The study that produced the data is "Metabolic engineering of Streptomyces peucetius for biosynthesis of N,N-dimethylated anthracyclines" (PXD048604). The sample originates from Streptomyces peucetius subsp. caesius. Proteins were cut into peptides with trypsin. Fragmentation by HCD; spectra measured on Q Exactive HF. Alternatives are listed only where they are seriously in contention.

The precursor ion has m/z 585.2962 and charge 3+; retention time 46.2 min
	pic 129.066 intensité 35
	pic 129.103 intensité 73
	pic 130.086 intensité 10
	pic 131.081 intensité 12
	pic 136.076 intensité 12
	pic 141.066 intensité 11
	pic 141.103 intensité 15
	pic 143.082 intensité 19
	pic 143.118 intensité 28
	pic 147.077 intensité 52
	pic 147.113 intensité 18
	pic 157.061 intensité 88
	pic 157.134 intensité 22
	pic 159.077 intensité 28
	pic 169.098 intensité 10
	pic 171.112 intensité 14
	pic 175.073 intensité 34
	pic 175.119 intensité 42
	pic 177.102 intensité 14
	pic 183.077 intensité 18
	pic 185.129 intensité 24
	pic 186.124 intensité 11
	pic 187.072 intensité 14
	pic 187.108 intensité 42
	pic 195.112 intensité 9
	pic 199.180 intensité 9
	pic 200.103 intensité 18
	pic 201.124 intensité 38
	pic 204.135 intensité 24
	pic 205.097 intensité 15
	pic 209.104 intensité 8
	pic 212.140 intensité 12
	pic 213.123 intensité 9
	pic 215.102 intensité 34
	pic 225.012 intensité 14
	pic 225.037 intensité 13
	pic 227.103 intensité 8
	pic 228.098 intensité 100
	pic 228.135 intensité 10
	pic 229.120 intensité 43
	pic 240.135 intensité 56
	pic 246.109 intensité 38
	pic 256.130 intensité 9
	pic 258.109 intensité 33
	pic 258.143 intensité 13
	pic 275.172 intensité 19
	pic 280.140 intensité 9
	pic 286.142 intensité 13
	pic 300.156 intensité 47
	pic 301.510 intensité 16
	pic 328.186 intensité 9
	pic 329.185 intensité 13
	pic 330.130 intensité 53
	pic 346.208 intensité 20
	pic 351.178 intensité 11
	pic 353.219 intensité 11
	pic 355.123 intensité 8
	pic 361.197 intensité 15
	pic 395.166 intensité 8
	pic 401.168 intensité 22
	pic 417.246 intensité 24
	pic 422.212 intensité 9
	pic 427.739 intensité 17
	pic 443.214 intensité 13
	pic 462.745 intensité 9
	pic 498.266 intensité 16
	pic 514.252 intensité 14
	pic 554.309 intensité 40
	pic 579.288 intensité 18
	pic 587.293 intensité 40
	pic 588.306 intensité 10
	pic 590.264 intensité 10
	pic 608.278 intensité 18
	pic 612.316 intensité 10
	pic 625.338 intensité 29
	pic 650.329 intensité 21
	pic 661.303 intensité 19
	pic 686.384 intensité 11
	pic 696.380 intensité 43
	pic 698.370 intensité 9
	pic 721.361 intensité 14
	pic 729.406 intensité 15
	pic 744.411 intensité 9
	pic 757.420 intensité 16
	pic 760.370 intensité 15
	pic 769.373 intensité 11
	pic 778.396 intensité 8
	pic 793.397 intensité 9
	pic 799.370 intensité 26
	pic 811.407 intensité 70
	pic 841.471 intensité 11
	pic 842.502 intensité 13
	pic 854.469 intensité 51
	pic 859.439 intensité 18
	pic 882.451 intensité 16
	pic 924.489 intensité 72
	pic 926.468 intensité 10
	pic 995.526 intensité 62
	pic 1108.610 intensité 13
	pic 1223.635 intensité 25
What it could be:
#1 SSAADVDLALDAAHAAAGK (near certain, 99%)
Chemical formula: C73H120N22O28
Intensity explained: 54%
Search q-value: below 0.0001
Precursor neutral mass: 1752.867 Da
Explained peaks: y1 +K = 147.11 | y2 +G = 204.14 | y3 +A = 275.17 | y4 +A = 346.21 | y5 +A = 417.25 | y6 +H = 554.31 | y7 +A = 625.34 | y8 +A = 696.38 | y9 +D = 811.41 | y10 +L = 924.49 | y10^2 = 462.75 | y11 +A = 995.53 | y11^2 = 498.27 | y12 +L = 1108.61 | y13 +D = 1223.64 | y13^2 = 612.32 | b2 +SS = 175.07 | b3 +A = 246.11 | y1-18 = 129.10 | y1-17 = 130.09 | y2-18 = 186.12 | y2-17 = 187.11 | y3-17 = 258.14 | y4-17 = 329.19 | y9-18 = 793.40 | b2-18 = 157.06 | b3-18 = 228.10 | a2 = 147.08 | precursor-18^3 = 579.29 | internal AAG = 200.10 | internal AAD = 258.11 | internal AAH = 280.14 | internal ADV = 286.14 | internal DLA = 300.16 | internal VDL = 328.19 | internal DVD = 330.13 | internal AAHA = 351.18 | internal DAAH = 395.17 | internal ADVD = 401.17 | internal DVDL = 443.21